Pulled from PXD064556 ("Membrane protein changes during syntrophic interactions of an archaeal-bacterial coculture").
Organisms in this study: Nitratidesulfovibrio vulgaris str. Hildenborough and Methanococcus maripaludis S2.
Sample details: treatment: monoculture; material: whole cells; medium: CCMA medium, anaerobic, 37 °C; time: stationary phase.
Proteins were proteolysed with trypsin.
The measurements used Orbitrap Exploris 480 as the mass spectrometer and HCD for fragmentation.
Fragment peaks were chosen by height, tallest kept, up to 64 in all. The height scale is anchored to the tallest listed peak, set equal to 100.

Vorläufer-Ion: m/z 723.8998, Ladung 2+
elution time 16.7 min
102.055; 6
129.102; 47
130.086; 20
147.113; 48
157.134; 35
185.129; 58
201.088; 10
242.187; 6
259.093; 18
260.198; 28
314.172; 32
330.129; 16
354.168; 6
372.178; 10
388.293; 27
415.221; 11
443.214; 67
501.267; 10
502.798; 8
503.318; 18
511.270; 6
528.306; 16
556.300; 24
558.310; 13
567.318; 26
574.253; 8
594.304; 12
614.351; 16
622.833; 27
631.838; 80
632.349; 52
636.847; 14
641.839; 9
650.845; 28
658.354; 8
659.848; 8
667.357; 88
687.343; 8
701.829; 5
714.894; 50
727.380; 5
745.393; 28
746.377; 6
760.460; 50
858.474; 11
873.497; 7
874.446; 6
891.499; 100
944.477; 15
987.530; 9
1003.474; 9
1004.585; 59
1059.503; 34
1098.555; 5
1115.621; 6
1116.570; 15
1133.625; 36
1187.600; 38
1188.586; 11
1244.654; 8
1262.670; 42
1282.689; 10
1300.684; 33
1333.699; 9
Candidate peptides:
  LAEEIMKEDKIK, 0.99
Error: +3.5 ppm; Intensity explained: 86%; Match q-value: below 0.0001; Protein match: Glutamate N-acetyltransferase (argJ, P62065); Residues: 365-376; Protein's organism: Methanococcus maripaludis; Order taken from the database: K7-E8
Fragment ions:
891.499 y7
667.357 y11++
631.838 y10++
443.214 b4
1004.585 y8
185.129 b2
760.460 y6
714.894 p-H2O++
147.113 y1
129.102 y1-H2O
1262.670 y10
1187.600 b10
1133.625 y9
157.134 a2
1059.503 b9
1300.684 b11
314.172 b3
650.845 b11++
260.198 y2
388.293 y3
622.833 y10-H2O++
567.318 y9++
556.300 b5
130.086 y1-NH3
259.093 internal EE
503.318 y4
330.129 internal AEE
528.306 a5
614.351 y5-H2O
944.477 b8
558.310 y9-H2O++
594.304 b10++
415.221 a4
201.088 internal AE
372.178 internal EEI
501.267 internal KEDK
641.839 b11-H2O++
1333.699 y11
502.798 y8++
687.343 b6
1244.654 y10-H2O
658.354 y11-H2O++
242.187 y2-H2O
354.168 internal EEI-H2O
1115.621 y9-H2O
102.055 Imm-E